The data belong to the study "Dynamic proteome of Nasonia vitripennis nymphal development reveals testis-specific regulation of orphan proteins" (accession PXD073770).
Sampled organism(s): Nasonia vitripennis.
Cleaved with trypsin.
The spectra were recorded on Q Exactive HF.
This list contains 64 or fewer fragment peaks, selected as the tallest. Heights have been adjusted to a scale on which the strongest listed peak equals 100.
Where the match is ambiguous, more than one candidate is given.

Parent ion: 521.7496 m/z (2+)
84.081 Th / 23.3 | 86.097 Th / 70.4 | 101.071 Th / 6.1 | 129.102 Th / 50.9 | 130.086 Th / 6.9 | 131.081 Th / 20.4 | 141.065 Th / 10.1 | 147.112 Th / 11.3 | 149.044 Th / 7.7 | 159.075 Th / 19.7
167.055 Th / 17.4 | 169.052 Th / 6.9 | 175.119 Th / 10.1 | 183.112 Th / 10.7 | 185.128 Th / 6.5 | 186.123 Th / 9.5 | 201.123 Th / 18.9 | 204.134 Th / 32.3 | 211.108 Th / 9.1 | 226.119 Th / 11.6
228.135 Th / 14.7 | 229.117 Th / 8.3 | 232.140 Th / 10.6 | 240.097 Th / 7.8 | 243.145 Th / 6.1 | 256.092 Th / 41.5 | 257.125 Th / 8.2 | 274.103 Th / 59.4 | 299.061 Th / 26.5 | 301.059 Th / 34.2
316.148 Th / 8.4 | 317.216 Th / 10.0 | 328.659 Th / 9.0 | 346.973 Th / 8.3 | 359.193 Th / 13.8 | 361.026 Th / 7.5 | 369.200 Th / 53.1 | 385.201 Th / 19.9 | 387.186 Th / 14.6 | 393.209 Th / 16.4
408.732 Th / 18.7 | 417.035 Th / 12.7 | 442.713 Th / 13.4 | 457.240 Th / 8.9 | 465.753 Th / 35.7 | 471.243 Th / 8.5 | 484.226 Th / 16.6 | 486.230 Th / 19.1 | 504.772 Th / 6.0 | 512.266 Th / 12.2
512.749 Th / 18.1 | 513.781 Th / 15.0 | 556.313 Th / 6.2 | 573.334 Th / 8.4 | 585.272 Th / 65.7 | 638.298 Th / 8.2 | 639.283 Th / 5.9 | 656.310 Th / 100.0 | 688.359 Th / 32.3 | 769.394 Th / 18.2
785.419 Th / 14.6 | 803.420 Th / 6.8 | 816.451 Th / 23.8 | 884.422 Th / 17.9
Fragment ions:
- 175.119: y1 +R
- 232.140: y2 +G
- 369.200: y3 +H
- 484.226: y4 +D
- 585.272: y5 +T
- 656.310: y6 +A
- 328.659: y6^2
- 769.394: y7 +L
- 385.201: y7^2
- 884.422: y8 +D
- 442.713: y8^2
- 486.230: y9^2 +S
- 159.075: b2 +AS
- 274.103: b3 +D
- 387.186: b4 +L
- 638.298: y6-H2O
- 639.283: y6-NH3
- 141.065: b2-H2O
- 256.092: b3-H2O
- 131.081: a2
- 359.193: a4
- 185.128: internal-LA
- 201.123: internal-DL-CO
- 229.117: internal-DL
- 316.148: internal-SDL
- 86.097: imm(L/I)
Possible peptides:
* ASDLATDHGR 99%
Modifications: none
Monoisotopic mass: 1041.4839 Da
Precursor error: +0.7 ppm
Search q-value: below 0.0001
Probable second peptide in the scan: LNKDQQIGK [z=2] - y1 147.112, y2 204.134, b2 228.135, y3 317.216, y5 573.334, y6 688.359, y7 816.451